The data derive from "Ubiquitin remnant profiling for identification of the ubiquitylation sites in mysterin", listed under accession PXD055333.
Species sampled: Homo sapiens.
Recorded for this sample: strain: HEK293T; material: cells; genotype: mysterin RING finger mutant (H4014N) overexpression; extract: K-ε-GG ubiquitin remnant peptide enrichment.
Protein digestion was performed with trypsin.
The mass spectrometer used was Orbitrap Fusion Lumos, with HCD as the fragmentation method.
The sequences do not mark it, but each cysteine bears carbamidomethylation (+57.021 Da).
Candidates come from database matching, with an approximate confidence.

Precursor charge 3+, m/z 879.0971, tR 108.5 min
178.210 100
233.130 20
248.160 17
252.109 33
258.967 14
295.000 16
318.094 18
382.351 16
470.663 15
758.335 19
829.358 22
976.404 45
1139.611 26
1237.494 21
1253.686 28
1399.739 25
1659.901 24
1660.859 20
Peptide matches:
1. HNIMDFAM(ox)PYFIQVMKEYLTK (85%)
2. none of these (15%)
Modifications: oxidation on M8
Elemental formula: C122H183N27O32S3
Monoisotopic mass: 2634.2685 Da
Error: +0.4 ppm
From protein: Clathrin heavy chain 1 (CLTC, Q00610)
Protein's organism: Homo sapiens
Residues the ladder does not order: H1-N2, I3-F6, P9-Y10, F11-I12, Q13-L19, T20-K21
Matched peaks: [(976.404, "b8"), (252.109, "b2"), (1139.611, "y9"), (1399.739, "y11"), (1659.901, "y13"), (829.358, "b7"), (758.335, "b6"), (248.160, "y2")]